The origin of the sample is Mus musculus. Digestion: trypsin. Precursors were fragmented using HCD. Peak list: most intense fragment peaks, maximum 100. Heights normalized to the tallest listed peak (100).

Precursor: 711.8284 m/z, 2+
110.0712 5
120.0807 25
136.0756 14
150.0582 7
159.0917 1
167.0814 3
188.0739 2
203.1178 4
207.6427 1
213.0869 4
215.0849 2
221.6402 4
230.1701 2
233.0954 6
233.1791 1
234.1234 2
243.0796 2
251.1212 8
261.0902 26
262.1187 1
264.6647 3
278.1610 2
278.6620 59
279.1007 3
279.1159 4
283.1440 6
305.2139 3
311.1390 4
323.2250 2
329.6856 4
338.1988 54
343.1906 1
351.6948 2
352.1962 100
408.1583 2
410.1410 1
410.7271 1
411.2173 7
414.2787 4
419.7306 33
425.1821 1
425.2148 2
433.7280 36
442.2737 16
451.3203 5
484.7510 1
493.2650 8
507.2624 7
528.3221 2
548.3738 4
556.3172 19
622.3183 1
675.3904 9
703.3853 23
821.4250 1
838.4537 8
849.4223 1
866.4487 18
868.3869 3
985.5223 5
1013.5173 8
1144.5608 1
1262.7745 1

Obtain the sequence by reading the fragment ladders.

The precursor is at m/z 711.8284, its charge is 2+, and its neutral mass is 1421.642 Da.

y series, C-terminal end first, starting from the mass of water plus a proton (19.018):
y1 150.0582: +131.0404 = M
y2 279.1007: +129.0425 = E
y3 410.1410: +131.0403 = M
Gap from the last y ion to MH+: 1012.51 = unidentified residues

Reading the b ions from the N-terminus, with a proton (1.007) as the start:
b1 442.2737: +441.2664 = H with the terminal +304.21
b2 556.3172: +114.0435 = N
b3 703.3853: +147.0681 = F
b4 866.4487: +163.0634 = Y
b5 1013.5173: +147.0686 = F
b6 1144.5608: +131.0435 = M
The gap from the last b ion to the whole peptide (MH+, less water) is 260.08, which corresponds to perhaps E + M (order unknown)

Peptide matched to the spectrum: [TMTpro]-HNFYFMEM, computed mass 1421.643 Da.

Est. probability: 99%
Identified fragments:
- 110.0712: imm H
- 120.0807: imm F
- 136.0756: imm Y
- 150.0582: y1
- 261.0902: y2-H2O
- 279.1007: y2
- 305.2139: intact tag
- 408.1583: internal FME
- 410.1410: y3
- 414.2787: a1
- 425.1821: internal NFY
- 425.2148: b4-NH3^2
- 433.7280: b4^2
- 442.2737: b1
- 507.2624: b5^2
- 528.3221: a2
- 556.3172: b2
- 675.3904: a3
- 703.3853: b3
- 838.4537: a4
- 849.4223: b4-NH3
- 866.4487: b4
- 985.5223: a5
- 1013.5173: b5
- 1144.5608: b6